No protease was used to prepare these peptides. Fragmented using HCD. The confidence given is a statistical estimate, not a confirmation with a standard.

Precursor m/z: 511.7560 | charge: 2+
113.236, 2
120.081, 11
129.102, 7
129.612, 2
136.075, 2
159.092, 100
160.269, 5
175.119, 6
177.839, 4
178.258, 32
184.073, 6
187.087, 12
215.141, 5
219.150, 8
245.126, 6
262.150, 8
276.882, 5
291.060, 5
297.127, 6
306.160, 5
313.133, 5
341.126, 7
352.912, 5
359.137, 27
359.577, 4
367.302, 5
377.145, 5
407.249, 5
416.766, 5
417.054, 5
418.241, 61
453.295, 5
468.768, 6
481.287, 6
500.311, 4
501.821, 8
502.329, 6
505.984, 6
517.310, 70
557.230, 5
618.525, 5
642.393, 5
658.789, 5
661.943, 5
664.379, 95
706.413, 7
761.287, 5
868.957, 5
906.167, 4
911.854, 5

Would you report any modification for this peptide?
No modification to report.

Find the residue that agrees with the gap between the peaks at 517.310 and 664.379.
Delta = 147.069; match: phenylalanine (F) (residue mass 147.068).

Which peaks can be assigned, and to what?
ion	m/z
immonium F	120.081
immonium W	159.092
y1	175.119
y2-NH3	245.126
y2	262.150
b3-H2O	341.126
b3	359.137
y4	418.241
y5	517.310
y6	664.379

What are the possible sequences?
DGWFVGVSR
Confidence: 99%

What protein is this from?
Vinexin (SORBS3, O60504), residues 647 to 655.

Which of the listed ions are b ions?
b3.

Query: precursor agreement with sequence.
The m/z calculates to 511.7563, so the error is -0.7 ppm.